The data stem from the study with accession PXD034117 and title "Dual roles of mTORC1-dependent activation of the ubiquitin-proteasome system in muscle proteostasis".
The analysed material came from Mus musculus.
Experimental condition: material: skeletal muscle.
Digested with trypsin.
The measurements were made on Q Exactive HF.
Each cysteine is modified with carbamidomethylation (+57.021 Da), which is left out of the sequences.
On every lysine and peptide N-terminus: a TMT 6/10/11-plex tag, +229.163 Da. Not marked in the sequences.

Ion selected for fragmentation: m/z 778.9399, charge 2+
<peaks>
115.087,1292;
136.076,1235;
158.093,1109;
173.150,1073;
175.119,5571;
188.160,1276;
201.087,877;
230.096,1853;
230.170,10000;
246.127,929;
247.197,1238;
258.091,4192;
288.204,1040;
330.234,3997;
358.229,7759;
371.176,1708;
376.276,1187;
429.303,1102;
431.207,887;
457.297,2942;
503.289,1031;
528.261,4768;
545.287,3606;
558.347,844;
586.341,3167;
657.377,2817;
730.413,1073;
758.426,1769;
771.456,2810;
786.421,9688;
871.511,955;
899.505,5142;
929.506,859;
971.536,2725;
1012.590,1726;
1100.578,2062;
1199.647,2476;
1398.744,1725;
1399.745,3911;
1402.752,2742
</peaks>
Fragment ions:
230.170 whole tag
786.421 b5
358.229 b1
175.119 y1
899.505 b6
528.261 y4-NH3
258.091 internal PC
330.234 a1
545.287 y4
586.341 b3
457.297 b2
657.377 b4
771.456 y6
971.536 y8
1199.647 y10
1100.578 y9
230.096 internal PC-CO
758.426 a5
1012.590 b7
371.176 internal LPC
158.093 y1-NH3
429.303 a2
288.204 y2
871.511 a6
431.207 y3-NH3
201.087 internal EA
558.347 a3
Rank 1: QVEAELLPCLR
Confidence: near certain
Could also be: n/a
Theoretical neutral mass: 1555.8595 Da
Matched intensity: 82%
Bond coverage: 9 of 10
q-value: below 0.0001
Protein match: Aflatoxin B1 aldehyde reductase member 2 (Akr7a2, Q8CG76)
Residues: 214-224
Taxon: Mus musculus
Residues whose order the peaks leave open: P8-C9